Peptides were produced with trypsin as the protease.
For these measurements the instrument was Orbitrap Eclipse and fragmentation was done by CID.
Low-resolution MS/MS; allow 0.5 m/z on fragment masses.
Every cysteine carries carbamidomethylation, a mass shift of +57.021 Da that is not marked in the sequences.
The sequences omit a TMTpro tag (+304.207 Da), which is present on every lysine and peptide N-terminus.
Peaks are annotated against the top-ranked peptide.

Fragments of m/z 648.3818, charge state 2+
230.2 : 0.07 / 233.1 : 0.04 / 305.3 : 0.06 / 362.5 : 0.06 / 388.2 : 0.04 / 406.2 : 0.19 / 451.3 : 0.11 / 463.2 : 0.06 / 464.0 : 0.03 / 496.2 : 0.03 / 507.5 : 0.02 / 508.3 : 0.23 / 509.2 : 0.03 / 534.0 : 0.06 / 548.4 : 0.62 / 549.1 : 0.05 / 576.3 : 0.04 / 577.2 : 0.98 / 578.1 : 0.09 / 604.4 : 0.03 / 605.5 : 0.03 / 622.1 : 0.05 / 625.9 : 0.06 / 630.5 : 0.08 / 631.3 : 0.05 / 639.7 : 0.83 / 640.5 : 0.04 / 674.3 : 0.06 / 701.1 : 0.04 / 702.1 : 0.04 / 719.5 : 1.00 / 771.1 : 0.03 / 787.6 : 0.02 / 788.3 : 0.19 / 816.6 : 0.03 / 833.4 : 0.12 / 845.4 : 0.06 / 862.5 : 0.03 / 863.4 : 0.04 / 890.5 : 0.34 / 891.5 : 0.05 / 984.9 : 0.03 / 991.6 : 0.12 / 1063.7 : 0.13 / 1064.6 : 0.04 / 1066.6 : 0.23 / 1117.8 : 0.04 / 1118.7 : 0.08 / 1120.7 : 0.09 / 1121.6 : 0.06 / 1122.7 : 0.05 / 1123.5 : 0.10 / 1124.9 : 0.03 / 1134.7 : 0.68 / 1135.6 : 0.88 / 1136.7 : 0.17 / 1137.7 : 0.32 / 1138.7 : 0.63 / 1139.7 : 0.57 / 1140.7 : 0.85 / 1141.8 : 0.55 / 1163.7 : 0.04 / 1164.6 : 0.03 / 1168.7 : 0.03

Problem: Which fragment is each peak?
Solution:
- y1 +K, 451.3
- y2 +G, 508.3
- y4 +PN, 719.5
- y5 +N, 833.4
- y6 +G, 890.5
- b1 +T, 406.2
- b2 +G, 463.2
- b3 +N, 577.2
- b4 +P, 674.3
- b5 +N, 788.3
- b6 +G, 845.4
- y3-H2O, 604.4
- precursor-H2O²⁺, 639.7
- y2+i, 509.2
- b3+i, 578.1
- y6+i, 891.5

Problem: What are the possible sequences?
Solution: TGNPNGK
How sure: 99%

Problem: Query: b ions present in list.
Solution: b1, b2, b3, b4, b5 and b6.